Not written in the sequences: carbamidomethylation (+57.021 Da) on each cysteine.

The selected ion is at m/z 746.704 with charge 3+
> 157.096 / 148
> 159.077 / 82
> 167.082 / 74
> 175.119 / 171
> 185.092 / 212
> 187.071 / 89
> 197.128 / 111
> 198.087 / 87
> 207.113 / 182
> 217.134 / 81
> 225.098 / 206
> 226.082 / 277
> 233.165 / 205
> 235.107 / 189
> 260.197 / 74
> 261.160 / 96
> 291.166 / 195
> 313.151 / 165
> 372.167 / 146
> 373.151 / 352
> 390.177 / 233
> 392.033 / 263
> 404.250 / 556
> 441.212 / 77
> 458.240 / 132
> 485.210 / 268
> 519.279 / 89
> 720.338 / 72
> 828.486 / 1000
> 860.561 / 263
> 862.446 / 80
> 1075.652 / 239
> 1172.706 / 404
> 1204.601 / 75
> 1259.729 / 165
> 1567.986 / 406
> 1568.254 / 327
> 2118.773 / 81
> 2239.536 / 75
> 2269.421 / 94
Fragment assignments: 225.098 b2-H2O+ | 226.082 b2-NH3+ | 291.166 y3+ | 372.167 b3-H2O+ | 373.151 b3-NH3+ | 390.177 b3+ | 404.250 y4+ | 519.279 y5+ | 828.486 y8+
Proposed sequence: QNFILFDM[Oxidation]M[Oxidation]THPLVDLGSK (probable)
Mods: oxidation on M8 and oxidation on M9 | Elemental formula: C100H156N24O30S2 | Theoretical neutral mass: 2237.0861 Da | Share of listed intensity explained: 38% | Bond coverage: 5 of 18 | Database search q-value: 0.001 | Protein: Trans-golgi protein gmx33-related (G4VF21) | Protein positions: 174-192 | Order taken from the database: Q1-F3, I4-H11, P12-V14, G17-K19

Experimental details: The analysed material came from Schistosoma mansoni. Recorded for this sample: material: esophageal fragment; time: adult, 45 days after mouse infection. Cleavage enzyme: trypsin.